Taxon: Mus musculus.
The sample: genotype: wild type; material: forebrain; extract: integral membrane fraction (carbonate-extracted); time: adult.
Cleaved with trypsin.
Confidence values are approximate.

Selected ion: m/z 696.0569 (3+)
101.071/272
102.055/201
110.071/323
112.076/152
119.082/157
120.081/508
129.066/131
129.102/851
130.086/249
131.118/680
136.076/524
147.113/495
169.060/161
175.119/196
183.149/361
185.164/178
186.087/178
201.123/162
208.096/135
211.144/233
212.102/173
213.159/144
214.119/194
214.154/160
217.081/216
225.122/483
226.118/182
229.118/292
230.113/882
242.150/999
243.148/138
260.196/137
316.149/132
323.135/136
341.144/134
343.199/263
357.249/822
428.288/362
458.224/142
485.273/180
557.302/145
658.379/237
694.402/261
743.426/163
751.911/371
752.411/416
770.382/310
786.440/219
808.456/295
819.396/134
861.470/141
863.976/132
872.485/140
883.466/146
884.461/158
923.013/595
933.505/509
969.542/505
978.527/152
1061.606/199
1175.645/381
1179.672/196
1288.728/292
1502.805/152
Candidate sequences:
1. IQTQIDVINKFQTEAPLK (high)
Modified residues: none; Chemical formula: C94H156N24O29; Calculated mass: 2085.1470 Da; Intensity explained: 69%; Cleavages seen: 15 of 17; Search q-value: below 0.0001; Protein: Calcium-transporting ATPase (Atp2b4, E9Q828); Location: 1101-1118
Labelled peaks: {"242.150": "b2", "230.113": "internal QT", "129.102": "y1-H2O", "357.249": "y3", "923.013": "y16++", "933.505": "y8", "120.081": "immonium F", "147.113": "y1", "225.122": "b2-NH3", "752.411": "y13++ isotope", "1175.645": "y10", "751.911": "y13++", "428.288": "y4", "183.149": "internal PL-CO", "808.456": "y14++", "229.118": "internal ID", "1288.728": "y11", "101.071": "immonium Q", "343.199": "b3", "694.402": "y12++", "130.086": "y1-NH3", "658.379": "y6", "211.144": "internal PL", "786.440": "y7", "102.055": "immonium E", "1061.606": "y9", "185.164": "internal VI-CO", "212.102": "internal QT-H2O", "201.123": "internal ID-CO", "214.154": "a2", "1502.805": "y13", "978.527": "y17-NH3++", "213.159": "internal VI", "458.224": "internal TQID", "872.485": "y15++", "243.148": "internal NK", "260.196": "y2", "863.976": "y15-NH3++"}